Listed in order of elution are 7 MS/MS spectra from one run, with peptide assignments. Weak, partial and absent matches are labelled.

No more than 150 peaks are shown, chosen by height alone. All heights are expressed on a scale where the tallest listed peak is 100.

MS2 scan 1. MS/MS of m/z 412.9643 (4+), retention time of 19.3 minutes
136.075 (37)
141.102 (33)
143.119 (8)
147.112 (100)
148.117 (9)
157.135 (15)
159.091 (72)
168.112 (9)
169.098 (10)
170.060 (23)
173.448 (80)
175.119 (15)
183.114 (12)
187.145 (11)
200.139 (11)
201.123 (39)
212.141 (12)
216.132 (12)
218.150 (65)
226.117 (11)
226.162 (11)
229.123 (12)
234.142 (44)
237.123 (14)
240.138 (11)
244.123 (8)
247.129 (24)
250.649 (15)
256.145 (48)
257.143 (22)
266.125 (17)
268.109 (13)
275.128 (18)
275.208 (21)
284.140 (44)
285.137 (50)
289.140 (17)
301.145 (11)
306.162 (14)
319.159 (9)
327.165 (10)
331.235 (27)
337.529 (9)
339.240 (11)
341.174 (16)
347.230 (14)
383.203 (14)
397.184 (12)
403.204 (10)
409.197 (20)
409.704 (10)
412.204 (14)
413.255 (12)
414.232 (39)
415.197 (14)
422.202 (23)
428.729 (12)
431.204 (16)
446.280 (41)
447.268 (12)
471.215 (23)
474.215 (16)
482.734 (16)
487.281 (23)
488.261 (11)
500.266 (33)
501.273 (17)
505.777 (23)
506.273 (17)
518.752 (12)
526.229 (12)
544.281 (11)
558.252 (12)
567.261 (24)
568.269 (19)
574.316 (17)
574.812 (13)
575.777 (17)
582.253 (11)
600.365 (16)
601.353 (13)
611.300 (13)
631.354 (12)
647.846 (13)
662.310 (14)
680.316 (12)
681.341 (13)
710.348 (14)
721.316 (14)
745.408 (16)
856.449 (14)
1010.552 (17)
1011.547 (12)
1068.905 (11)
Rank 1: APWFHHQNGKDIAK
Probability: 99%
Explained intensity: 29%
Source protein: glycerophosphodiester phosphodiesterase (glpQ, D5REY0)
Observed mass: 1647.828 Da
Peak labels: a2 141.10 | y1 147.11 | y1 13C 148.12 | imm(W) 159.09 | b2 169.10 | y2-H2O 200.14 | y2-NH3 201.12 | y2 218.15 | y3 331.24 | y10^3 383.20 | int. NGKD 415.20 | y8-NH3^2 428.73 | int. WFH 471.22 | y9^2 505.78 | int. PWFH 568.27 | y11^2 647.85 | y7 745.41 | y8-NH3 856.45 | y9 1010.55 | y9 13C 1011.55

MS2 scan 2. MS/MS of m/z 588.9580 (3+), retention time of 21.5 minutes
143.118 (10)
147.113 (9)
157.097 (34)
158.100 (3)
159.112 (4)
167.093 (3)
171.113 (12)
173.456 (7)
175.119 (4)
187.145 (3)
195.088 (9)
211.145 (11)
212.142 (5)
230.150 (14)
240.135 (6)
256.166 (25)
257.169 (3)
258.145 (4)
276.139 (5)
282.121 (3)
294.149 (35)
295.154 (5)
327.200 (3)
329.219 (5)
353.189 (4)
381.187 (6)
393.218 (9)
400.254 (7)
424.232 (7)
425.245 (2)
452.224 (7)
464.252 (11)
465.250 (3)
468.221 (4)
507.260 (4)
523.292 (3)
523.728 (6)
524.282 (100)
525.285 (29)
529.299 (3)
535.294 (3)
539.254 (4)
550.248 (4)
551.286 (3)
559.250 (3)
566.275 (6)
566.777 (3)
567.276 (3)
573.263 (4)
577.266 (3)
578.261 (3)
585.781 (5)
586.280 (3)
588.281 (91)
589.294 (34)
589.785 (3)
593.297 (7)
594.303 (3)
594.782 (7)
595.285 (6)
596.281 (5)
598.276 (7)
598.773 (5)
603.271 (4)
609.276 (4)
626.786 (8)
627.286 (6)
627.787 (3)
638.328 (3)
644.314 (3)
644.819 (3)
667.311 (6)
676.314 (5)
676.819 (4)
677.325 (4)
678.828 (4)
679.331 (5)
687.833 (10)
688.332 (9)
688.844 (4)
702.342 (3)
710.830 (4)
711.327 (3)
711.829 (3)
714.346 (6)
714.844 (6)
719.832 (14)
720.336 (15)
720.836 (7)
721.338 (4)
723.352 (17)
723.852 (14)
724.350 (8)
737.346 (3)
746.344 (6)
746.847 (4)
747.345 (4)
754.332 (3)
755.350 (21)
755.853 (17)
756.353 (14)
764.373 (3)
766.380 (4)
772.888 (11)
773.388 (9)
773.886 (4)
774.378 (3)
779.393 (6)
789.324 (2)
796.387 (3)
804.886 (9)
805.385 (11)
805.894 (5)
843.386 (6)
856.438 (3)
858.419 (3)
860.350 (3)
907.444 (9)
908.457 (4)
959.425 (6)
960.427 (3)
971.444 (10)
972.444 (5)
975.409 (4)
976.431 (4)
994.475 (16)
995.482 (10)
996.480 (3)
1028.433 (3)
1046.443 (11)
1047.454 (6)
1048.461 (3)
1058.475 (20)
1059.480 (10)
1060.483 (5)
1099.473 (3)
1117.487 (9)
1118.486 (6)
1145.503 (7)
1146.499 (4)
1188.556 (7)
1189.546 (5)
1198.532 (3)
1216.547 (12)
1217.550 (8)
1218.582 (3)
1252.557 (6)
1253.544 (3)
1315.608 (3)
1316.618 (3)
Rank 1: GVVASVGHSGASYEAVM(+15.99)K
Probability: 99%
Explained intensity: 51%
Source protein: N-acetylglucosamine-6-phosphate deacetylase (nagA, D5RCG4)
Observed mass: 1763.852 Da
Peak labels: y1 147.11 | b2 157.10 | b2 13C 158.10 | y2-CH4SO 230.15 | int. VAS-H2O 240.14 | b3 256.17 | b3 13C 257.17 | int. VAS 258.15 | y2-H2O 276.14 | int. GHS 282.12 | y2 294.15 | y2 13C 295.15 | b4 327.20 | y3-CH4SO 329.22 | int. SVGH 381.19 | y3 393.22 | y4-CH4SO 400.25 | y4 464.25 | y5-CH4SO 529.30 | y11-CH4SO^2 566.28 | y11-CH4SO^2 13C 566.78 | y11-CH4SO^2 13C2 567.28 | y5 593.30 | y5 13C 594.30 | y12-CH4SO^2 594.78 | y12-CH4SO^2 13C 595.29 | y11^2 598.28 | y11^2 13C 598.77 | y12^2 626.79 | y12^2 13C 627.29 | y12^2 13C2 627.79 | y13-CH4SO^2 644.31 | y13-CH4SO^2 13C 644.82 | y13-H2O^2 667.31 | y13^2 676.31 | y13^2 13C 676.82 | y13^2 13C2 677.33 | y14-CH4SO^2 687.83 | y14-CH4SO^2 13C 688.33 | y14-H2O^2 710.83 | y14-H2O^2 13C 711.33 | y14-H2O^2 13C2 711.83 | y14^2 719.83 | y14^2 13C 720.34 | y14^2 13C2 720.84 | y14^2 13C3 721.34 | y15-CH4SO^2 723.35 | y15-CH4SO^2 13C 723.85 | y15-CH4SO^2 13C2 724.35 | y15-H2O^2 746.34 | y15-H2O^2 13C 746.85 | y15-H2O^2 13C2 747.35 | y15^2 755.35 | y15^2 13C 755.85 | y15^2 13C2 756.35 | y16-CH4SO^2 772.89 | y16-CH4SO^2 13C 773.39 | y16-CH4SO^2 13C2 773.89 | y7-CH4SO 779.39 | y16-NH3^2 796.39 | y16^2 804.89 | y16^2 13C 805.39 | y16^2 13C2 805.89 | y7 843.39 | y9-CH4SO 907.44 | y9 971.44 | y9 13C 972.44 | y10-CH4SO 994.48 | y10-CH4SO 13C 995.48 | y10-CH4SO 13C2 996.48 | y10 1058.48 | y10 13C 1059.48 | y10 13C2 1060.48 | y12-CH4SO 1188.56 | y12 1252.56

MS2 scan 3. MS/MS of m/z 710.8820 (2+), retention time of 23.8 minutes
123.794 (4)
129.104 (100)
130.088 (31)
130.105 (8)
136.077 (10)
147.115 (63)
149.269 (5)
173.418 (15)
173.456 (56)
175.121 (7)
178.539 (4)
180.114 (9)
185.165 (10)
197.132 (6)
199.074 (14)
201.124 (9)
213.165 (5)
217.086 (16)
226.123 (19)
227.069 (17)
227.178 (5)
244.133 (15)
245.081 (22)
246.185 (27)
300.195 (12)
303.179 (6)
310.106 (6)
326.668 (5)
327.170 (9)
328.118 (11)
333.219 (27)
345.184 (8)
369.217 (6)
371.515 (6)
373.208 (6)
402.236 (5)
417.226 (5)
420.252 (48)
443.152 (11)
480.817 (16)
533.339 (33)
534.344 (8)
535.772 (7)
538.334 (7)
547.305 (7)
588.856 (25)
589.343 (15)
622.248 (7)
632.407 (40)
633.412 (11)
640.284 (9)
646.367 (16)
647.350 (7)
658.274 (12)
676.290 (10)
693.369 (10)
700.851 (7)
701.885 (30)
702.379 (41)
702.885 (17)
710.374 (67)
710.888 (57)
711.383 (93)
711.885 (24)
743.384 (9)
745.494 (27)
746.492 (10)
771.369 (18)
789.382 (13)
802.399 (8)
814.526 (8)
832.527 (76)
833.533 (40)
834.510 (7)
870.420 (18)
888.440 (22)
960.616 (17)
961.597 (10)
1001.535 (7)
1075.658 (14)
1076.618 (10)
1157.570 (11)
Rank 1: EDTDKSIVLSSVK
Probability: 50%
Next best: EDTDKSIVISSVK (50%)
The I/L forms fit the peaks equally well.
Observed mass: 1419.749 Da
Peak labels under the best match: y1-H2O 129.10 | y1-NH3 130.09 | y1-H2O 13C 130.11 | y1 147.12 | int. IV 213.17 | a2 217.09 | b2-H2O 227.07 | int. DK 244.13 | b2 245.08 | y2 246.19 | int. SIV 300.20 | int. TDK-H2O 327.17 | b3-H2O 328.12 | y3 333.22 | int. TDK 345.18 | y4-H2O 402.24 | y4 420.25 | b4-H2O 443.15 | y9^2 480.82 | y5 533.34 | y5 13C 534.34 | y10^2 538.33 | y11^2 588.86 | y6 632.41 | y6 13C 633.41 | y12^2 646.37 | b6-H2O 658.27 | b6 676.29 | precursor-H2O^2 701.89 | precursor-NH3^2 702.38 | precursor-NH3^2 13C 702.89 | precursor^2 710.89 | y7 745.49 | y7 13C 746.49 | b7-H2O 771.37 | b7 789.38 | y8-H2O 814.53 | y8 832.53 | y8 13C 833.53 | b8 888.44 | y9 960.62 | b9 1001.54 | y10 1075.66

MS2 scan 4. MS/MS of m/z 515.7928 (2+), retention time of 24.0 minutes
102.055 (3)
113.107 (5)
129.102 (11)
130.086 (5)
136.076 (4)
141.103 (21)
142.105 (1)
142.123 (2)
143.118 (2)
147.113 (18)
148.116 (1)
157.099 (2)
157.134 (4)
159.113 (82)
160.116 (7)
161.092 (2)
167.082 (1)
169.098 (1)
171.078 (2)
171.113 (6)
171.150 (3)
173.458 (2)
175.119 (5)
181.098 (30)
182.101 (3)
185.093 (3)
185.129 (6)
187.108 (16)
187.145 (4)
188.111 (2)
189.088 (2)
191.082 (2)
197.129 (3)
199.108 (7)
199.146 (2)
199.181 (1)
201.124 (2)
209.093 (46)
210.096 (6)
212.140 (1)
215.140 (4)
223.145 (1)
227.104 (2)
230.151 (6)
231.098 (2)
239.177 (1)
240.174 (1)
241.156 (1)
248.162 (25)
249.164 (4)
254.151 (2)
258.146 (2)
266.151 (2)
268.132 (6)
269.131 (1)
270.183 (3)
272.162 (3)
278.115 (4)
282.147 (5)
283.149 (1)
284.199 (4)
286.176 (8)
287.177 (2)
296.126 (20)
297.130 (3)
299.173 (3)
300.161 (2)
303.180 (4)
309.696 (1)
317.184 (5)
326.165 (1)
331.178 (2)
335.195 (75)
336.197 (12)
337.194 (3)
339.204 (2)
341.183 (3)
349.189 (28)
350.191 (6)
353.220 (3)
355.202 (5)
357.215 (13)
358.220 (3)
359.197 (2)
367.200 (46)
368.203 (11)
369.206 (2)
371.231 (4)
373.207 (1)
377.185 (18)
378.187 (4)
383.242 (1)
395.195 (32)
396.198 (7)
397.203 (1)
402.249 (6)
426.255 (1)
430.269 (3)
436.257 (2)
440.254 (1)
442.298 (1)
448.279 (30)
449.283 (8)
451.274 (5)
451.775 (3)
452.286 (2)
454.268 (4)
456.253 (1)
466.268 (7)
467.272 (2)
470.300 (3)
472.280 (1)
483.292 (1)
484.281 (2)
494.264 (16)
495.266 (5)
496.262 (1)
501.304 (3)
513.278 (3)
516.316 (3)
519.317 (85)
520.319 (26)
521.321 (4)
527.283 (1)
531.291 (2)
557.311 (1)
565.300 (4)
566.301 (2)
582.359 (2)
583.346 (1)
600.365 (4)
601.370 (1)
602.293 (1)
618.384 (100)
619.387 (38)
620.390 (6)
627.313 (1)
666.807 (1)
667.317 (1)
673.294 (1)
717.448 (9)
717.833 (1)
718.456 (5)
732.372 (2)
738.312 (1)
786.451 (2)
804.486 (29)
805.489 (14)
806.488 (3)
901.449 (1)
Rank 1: EPSVVAISTK
Probability: 99%
Explained intensity: 73%
Source protein: Cell shape-determining protein MreB (ppx, D5RDX3)
Observed mass: 1029.571 Da
Peak labels: a1 102.06 | y1-H2O 129.10 | y1-NH3 130.09 | int. VA-CO 143.12 | y1 147.11 | y1 13C 148.12 | int. PS-CO 157.10 | int. AI-CO 157.13 | int. SV-CO 159.11 | int. SV-CO 13C 160.12 | int. ST-CO 161.09 | int. PS-H2O 167.08 | int. SV-H2O 169.10 | int. ST-H2O 171.08 | int. VA 171.11 | int. VV-CO 171.15 | int. PS 185.09 | int. AI 185.13 | int. SV 187.11 | int. SV 13C 188.11 | int. ST 189.09 | a2 199.11 | int. VV 199.15 | int. IS 201.12 | b2-H2O 209.09 | b2-H2O 13C 210.10 | b2 227.10 | y2-H2O 230.15 | y2 248.16 | y2 13C 249.16 | int. AIS-H2O 254.15 | int. VVA 270.18 | int. AIS 272.16 | int. VAI 284.20 | int. SVV 286.18 | int. SVV 13C 287.18 | b3-H2O 296.13 | b3-H2O 13C 297.13 | y6^2 309.70 | y3-H2O 317.18 | y3 335.20 | y3 13C 336.20 | int. SVVA 357.22 | int. SVVA 13C 358.22 | int. VAIS 371.23 | int. AIST 373.21 | b4-H2O 395.20 | b4-H2O 13C 396.20 | b4-H2O 13C2 397.20 | y4-H2O 430.27 | y4 448.28 | y4 13C 449.28 | y9^2 451.27 | y9^2 13C 451.78 | int. PSVVA 454.27 | b5-H2O 494.26 | b5-H2O 13C 495.27 | y5-H2O 501.30 | y5 519.32 | y5 13C 520.32 | y5 13C2 521.32 | b6-H2O 565.30 | b6-H2O 13C 566.30 | y6 618.38 | y6 13C 619.39 | y6 13C2 620.39 | y7 717.45 | y7 13C 718.46 | y8 804.49 | y8 13C 805.49 | y8 13C2 806.49

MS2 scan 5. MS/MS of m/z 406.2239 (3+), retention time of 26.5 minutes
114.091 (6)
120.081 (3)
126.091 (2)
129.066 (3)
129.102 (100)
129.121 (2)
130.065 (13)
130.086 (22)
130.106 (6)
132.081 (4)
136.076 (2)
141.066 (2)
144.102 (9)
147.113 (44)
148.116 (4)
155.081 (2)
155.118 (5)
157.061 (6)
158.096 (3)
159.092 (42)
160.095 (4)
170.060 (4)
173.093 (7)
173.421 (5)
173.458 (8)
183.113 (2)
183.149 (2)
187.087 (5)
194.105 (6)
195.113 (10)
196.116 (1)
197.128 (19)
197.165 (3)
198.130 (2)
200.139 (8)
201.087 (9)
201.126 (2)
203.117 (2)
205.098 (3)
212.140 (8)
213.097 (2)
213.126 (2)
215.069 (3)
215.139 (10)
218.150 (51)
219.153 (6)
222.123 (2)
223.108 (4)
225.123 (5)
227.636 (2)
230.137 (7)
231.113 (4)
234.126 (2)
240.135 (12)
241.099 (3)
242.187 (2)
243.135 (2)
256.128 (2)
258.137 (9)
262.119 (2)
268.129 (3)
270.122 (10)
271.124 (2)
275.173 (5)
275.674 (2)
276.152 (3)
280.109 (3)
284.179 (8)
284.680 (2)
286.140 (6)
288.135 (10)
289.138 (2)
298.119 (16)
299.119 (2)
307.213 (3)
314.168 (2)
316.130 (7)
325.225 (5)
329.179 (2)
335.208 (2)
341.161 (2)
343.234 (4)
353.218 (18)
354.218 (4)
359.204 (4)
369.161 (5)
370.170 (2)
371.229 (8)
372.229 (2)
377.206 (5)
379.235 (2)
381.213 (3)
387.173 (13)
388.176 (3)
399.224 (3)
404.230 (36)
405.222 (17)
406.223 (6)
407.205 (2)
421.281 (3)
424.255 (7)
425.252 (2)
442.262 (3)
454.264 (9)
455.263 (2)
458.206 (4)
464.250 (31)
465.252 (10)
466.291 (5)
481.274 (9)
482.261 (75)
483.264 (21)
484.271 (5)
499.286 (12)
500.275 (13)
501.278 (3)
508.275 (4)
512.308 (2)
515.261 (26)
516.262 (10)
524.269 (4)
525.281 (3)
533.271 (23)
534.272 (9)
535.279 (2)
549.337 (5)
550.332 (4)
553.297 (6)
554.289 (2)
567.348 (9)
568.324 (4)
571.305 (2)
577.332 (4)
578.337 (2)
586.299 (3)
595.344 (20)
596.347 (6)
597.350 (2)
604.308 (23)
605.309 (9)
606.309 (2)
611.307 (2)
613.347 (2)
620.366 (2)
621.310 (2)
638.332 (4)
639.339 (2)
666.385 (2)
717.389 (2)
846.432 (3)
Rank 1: ELKEIAEWAK
Probability: 99%
Explained intensity: 61%
Source protein: N-acetyl sugar amidotransferase (HMPREF0397_1941, D5RFF6)
Observed mass: 1215.650 Da
Peak labels: y1-H2O 129.10 | y1-NH3 130.09 | y1 147.11 | y1 13C 148.12 | imm(W) 159.09 | imm(W) 13C 160.10 | int. AE-CO 173.09 | y3-NH3^2 194.11 | y2-H2O 200.14 | int. AE 201.09 | y2-NH3 201.13 | a2 215.14 | y2 218.15 | y2 13C 219.15 | b2-H2O 225.12 | int. LK 242.19 | b2 243.14 | y4-H2O^2 258.14 | int. EW-CO 288.14 | int. EW-CO 13C 289.14 | int. EW-H2O 298.12 | int. EW-H2O 13C 299.12 | int. EIA 314.17 | int. EW 316.13 | a3 343.23 | b3-H2O 353.22 | y6^2 359.20 | b3 371.23 | b3 13C 372.23 | y3 404.23 | precursor^3 406.22 | int. KEIA 442.26 | int. AEWA 458.21 | b4-H2O 482.26 | b4-H2O 13C 483.26 | b4-H2O 13C2 484.27 | b4 500.28 | b4 13C 501.28 | y4-H2O 515.26 | y4-H2O 13C 516.26 | y4 533.27 | y4 13C 534.27 | y4 13C2 535.28 | y5-H2O 586.30 | b5-H2O 595.34 | b5-H2O 13C 596.35 | b5-H2O 13C2 597.35 | y5 604.31 | y5 13C 605.31 | y5 13C2 606.31 | b6-H2O 666.39 | y6 717.39 | y7 846.43

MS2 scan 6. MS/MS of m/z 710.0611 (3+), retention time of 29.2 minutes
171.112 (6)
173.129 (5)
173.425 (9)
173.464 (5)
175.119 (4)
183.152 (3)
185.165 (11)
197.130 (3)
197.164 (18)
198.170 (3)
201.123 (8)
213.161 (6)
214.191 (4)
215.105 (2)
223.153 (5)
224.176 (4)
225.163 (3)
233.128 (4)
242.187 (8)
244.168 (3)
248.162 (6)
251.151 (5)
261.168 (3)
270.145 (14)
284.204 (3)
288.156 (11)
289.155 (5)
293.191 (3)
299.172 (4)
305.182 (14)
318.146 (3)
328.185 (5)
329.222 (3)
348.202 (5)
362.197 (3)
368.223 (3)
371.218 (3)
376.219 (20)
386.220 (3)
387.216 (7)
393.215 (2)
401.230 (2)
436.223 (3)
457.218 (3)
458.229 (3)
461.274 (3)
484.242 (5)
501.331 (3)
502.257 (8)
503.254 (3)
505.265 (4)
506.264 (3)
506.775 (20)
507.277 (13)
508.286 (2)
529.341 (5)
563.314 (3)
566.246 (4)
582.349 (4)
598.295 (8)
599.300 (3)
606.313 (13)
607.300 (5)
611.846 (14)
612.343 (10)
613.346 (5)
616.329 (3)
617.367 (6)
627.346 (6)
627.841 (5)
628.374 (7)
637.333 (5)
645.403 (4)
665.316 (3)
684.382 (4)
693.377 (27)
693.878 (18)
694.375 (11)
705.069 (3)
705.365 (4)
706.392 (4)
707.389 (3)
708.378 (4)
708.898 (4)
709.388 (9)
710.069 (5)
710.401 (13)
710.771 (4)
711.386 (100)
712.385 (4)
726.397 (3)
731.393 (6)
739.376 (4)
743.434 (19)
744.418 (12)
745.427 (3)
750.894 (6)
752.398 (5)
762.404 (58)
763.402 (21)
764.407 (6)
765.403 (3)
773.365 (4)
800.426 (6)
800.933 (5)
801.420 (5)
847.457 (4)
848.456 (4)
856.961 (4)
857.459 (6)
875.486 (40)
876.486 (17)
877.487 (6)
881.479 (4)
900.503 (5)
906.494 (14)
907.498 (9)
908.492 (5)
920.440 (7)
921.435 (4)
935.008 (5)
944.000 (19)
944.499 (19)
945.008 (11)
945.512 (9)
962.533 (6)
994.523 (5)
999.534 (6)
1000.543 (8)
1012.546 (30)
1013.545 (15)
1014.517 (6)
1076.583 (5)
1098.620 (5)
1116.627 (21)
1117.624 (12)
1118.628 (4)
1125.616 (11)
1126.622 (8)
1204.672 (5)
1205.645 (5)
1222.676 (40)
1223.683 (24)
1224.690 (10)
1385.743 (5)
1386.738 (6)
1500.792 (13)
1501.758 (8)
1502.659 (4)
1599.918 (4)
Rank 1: KISSLVDYPLHLGVTEAGTK
Probability: 99%
Explained intensity: 62%
Source protein: 4-hydroxy-3-methylbut-2-en-1-yl diphosphate synthase (flavodoxin) (ispG, Q8RG40)
Observed mass: 2127.161 Da
Peak labels: int. LG 171.11 | int. IS-CO 173.13 | int. LV-CO 185.17 | int. IS 201.12 | int. LV 213.16 | a2 214.19 | int. VD 215.11 | b2-H2O 224.18 | b2-NH3 225.16 | b2 242.19 | y2 248.16 | int. LH 251.15 | y3-NH3 288.16 | y3 305.18 | int. LVD 328.19 | b3 329.22 | int. PLH 348.20 | y4 376.22 | y5 505.27 | y10^2 506.78 | y10^2 13C 507.28 | b5 529.34 | y11^2 563.31 | y6 606.31 | y12^2 611.85 | y12^2 13C 612.34 | b11^2 627.35 | y13-H2O^2 684.38 | y13^2 693.38 | y13^2 13C 693.88 | y13^2 13C2 694.38 | b7-NH3 726.40 | b7 743.43 | y14^2 750.89 | y8 762.40 | y8 13C 763.40 | y8 13C2 764.41 | y15^2 800.43 | y15^2 13C 800.93 | y16^2 856.96 | y16^2 13C 857.46 | y9 875.49 | y9 13C 876.49 | y9 13C2 877.49 | b8 906.49 | b8 13C 907.50 | y18-H2O^2 935.01 | y18^2 944.00 | y18^2 13C 944.50 | y18^2 13C2 945.01 | y18^2 13C3 945.51 | y10-H2O 994.52 | y19^2 1000.54 | y10 1012.55 | y10 13C 1013.55 | b10-H2O 1098.62 | b10 1116.63 | b10 13C 1117.62 | b10 13C2 1118.63 | y11 1125.62 | y11 13C 1126.62 | y12-H2O 1204.67 | y12-NH3 1205.65 | y12 1222.68 | y12 13C 1223.68 | y12 13C2 1224.69 | y13 1385.74 | y13 13C 1386.74 | y14 1500.79

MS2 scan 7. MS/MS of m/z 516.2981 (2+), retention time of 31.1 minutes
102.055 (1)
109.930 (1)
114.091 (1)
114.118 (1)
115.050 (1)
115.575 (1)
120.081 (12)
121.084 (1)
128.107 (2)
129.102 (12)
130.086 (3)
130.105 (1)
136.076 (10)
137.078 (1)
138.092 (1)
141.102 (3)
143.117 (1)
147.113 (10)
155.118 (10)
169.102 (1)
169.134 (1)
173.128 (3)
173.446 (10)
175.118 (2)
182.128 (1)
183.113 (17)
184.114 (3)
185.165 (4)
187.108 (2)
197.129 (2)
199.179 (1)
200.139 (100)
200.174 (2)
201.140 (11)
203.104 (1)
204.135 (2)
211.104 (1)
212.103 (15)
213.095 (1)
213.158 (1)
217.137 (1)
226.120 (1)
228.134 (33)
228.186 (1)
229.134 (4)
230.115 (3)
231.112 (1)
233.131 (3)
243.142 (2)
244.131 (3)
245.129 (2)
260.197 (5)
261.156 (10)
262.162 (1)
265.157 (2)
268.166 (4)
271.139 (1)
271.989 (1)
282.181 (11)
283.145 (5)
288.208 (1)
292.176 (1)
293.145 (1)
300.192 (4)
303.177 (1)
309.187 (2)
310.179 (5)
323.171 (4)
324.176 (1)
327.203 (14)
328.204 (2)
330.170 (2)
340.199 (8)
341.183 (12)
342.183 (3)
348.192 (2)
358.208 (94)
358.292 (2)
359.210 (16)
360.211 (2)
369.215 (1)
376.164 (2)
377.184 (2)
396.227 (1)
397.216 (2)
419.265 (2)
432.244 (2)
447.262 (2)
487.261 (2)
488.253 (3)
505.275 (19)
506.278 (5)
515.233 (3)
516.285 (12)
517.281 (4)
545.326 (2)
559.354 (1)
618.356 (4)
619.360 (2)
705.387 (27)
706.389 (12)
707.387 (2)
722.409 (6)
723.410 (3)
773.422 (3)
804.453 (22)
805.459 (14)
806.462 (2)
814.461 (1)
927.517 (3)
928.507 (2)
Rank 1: NLVSLFPNK
Probability: 99%
Explained intensity: 74%
Source protein: S-methyl-5-thioribose-1-phosphate isomerase (mtnA, D5RDB1)
Observed mass: 1030.582 Da
Peak labels: imm(F) 120.08 | imm(F) 13C 121.08 | y1-H2O 129.10 | y1-NH3 130.09 | y1-H2O 13C 130.11 | y1 147.11 | int. LV-CO 185.17 | int. VS 187.11 | a2 200.14 | a2 13C 201.14 | b2-NH3 211.10 | int. PN 212.10 | int. LV 213.16 | b2 228.13 | y2-H2O 243.14 | y2-NH3 244.13 | int. FP 245.13 | y2 261.16 | int. LVS-H2O 282.18 | int. LVS 300.19 | b3-H2O 309.19 | b3-NH3 310.18 | b3 327.20 | b3 13C 328.20 | y3-H2O 340.20 | y3-NH3 341.18 | y3-NH3 13C 342.18 | int. SLF 348.19 | y3 358.21 | y3 13C 359.21 | y3 13C2 360.21 | b4-H2O 396.23 | int. VSLF 447.26 | y4-NH3 488.25 | y4 505.28 | y4 13C 506.28 | y5 618.36 | y5 13C 619.36 | y6 705.39 | y6 13C 706.39 | y6 13C2 707.39 | y7 804.45 | y7 13C 805.46 | y7 13C2 806.46

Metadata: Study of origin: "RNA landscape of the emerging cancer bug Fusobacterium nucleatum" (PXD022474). The sample is from Fusobacterium nucleatum subsp. nucleatum ATCC 23726. Sample details: strain: ATCC 23726. Enzymatic digestion was performed using trypsin. Fragmentation by HCD; spectra measured on Orbitrap Fusion.